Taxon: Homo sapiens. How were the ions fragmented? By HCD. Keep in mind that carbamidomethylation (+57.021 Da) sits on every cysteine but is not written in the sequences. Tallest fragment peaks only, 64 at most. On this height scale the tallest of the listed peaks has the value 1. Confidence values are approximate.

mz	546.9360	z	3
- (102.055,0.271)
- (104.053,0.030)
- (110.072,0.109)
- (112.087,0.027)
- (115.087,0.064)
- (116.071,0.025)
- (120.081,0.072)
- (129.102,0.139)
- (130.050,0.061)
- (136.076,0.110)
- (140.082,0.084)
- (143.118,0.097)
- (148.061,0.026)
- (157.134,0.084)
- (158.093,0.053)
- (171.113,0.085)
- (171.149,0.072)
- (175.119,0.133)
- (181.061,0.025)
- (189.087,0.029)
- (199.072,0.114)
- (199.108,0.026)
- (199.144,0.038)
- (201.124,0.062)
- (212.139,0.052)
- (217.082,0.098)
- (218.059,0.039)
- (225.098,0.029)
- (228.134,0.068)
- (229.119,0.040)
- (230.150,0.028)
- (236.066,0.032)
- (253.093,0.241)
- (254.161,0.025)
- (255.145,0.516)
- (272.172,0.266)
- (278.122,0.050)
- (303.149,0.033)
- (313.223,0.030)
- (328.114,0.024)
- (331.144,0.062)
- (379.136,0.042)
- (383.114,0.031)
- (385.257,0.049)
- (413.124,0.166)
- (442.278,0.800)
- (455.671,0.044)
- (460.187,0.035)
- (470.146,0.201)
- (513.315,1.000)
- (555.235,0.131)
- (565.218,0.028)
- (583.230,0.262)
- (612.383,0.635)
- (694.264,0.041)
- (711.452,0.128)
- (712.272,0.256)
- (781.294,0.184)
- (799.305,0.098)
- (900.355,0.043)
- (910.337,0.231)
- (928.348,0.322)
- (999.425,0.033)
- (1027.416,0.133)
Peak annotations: 175.119 [y1 +R] | 272.172 [y2 +P] | 385.257 [y3 +I] | 442.278 [y4 +G] | 513.315 [y5 +A] | 612.383 [y6 +V] | 711.452 [y7 +V] | 253.093 [b2 +DH] | 413.124 [b3 +C] | 470.146 [b4 +G] | 583.230 [b5 +I] | 712.272 [b6 +E] | 799.305 [b7 +S] | 928.348 [b8 +E] | 1027.416 [b9 +V] | 158.093 [y1-NH3] | 254.161 [y2-H2O] | 255.145 [y2-NH3] | 565.218 [b5-H2O] | 694.264 [b6-H2O] | 781.294 [b7-H2O] | 910.337 [b8-H2O] | 455.671 [b8-H2O 2+] | 225.098 [a2] | 555.235 [a5] | 900.355 [a8] | 999.425 [a9] | 143.118 [int. GI-CO] | 171.113 [int. GI] | 171.149 [int. VV-CO] | 189.087 [int. ES-CO] | 199.072 [int. ES-H2O] | 199.144 [int. VV] | 201.124 [int. EV-CO] | 217.082 [int. ES] | 218.059 [int. CG] | 228.134 [int. VAG] | 229.119 [int. EV] | 331.144 [int. CGI] | 460.187 [int. CGIE] | 102.055 [imm E] | 110.072 [imm H] | 112.087 [imm R-NH3]
Candidate peptides:
* DHCGIESEVVAGIPR (99%)
Formula: C68H111N21O24S; Calculated monoisotopic mass: 1637.7832 Da; Error: +1.8 ppm; Protein: Cathepsin B (CTSB, P07858); Position in protein: 317-331; Precursor neutral mass: 1637.786 Da; Order taken from the database: D1-H2